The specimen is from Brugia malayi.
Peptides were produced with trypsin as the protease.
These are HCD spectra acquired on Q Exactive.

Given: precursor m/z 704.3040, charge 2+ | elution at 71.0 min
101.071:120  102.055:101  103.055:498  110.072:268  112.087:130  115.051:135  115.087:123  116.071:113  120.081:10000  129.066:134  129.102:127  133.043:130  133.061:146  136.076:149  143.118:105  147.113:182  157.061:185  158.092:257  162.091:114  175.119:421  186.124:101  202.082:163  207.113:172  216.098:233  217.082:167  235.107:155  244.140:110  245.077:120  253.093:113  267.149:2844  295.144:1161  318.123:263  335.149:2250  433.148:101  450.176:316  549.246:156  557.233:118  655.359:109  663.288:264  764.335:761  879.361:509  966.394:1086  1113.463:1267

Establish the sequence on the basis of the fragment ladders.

The neutral mass of the precursor (m/z 704.3040, 2+) is 1406.593 Da.

y series, C-terminal residue first, counted from water plus a proton (19.018):
y1 175.119: +156.101 = R
y2 335.149: +160.030 = C(+57.02)
y3 450.176: +115.027 = D
y4 549.246: +99.070 = V
y5 663.288: +114.042 = N
y6 764.335: +101.047 = T
y7 879.361: +115.026 = D
y8 966.394: +87.033 = S
y9 1113.463: +147.069 = F
End of the y ladder to MH+: 294.14 = a gap consistent with F + F

These steps get as far as [294.14 Da]FSDTNVDC(cam)R, leaving the gaps open.

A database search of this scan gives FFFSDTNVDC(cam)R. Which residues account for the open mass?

FF weighs 294.137, for the gap of 294.14.
The whole peptide comes to 1406.593 Da, against 1406.593 measured.

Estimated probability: 99%
Explained peaks: 112.087 = immonium R-NH3, 120.081 = immonium F, 133.043 = immonium C(cam), 158.092 = y1-NH3, 175.119 = y1, 207.113 = internal FS-CO, 216.098 = internal TN, 217.082 = internal DT, 235.107 = internal FS, 267.149 = a2, 295.144 = b2, 318.123 = y2-NH3, 335.149 = y2, 433.148 = y3-NH3, 450.176 = y3, 549.246 = y4, 557.233 = y9++, 663.288 = y5, 764.335 = y6, 879.361 = y7, 966.394 = y8, 1113.463 = y9